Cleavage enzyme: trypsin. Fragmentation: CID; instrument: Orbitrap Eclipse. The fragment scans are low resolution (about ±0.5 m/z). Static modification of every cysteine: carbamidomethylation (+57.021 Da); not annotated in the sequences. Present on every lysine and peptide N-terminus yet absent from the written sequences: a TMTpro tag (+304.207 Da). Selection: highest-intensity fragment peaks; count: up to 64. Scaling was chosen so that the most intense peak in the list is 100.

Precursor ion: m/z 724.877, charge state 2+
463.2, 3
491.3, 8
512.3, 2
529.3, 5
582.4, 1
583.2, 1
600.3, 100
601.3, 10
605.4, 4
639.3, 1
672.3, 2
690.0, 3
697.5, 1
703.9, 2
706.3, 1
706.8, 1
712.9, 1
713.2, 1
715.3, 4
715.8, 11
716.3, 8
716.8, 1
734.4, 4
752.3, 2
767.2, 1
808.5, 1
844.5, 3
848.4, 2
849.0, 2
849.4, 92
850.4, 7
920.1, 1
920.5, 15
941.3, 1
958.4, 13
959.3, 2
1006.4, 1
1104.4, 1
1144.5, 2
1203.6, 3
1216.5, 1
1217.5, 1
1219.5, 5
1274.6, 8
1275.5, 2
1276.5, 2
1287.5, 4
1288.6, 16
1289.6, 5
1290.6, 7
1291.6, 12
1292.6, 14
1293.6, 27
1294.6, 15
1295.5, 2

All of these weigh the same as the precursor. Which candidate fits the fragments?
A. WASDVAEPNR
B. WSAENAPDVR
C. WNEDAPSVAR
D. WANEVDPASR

Candidate C. The counts of b and y ions that match are 3 for A, 3 for B, 13 for C and 3 for D.

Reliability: 99%
Marked peaks: 600.3 y6, 849.4 b4, 920.5 b5, 958.4 y9, 715.8 parent-H2O^2+, 601.3 y6 isotope, 1274.6 b9, 491.3 b1, 850.4 b4 isotope, 529.3 y5, 715.3 y7, 734.4 b3, 605.4 b2, 844.5 y8, 1203.6 b8, 463.2 a1, 1275.5 b9 isotope, 512.3 y5-NH3, 959.3 y9 isotope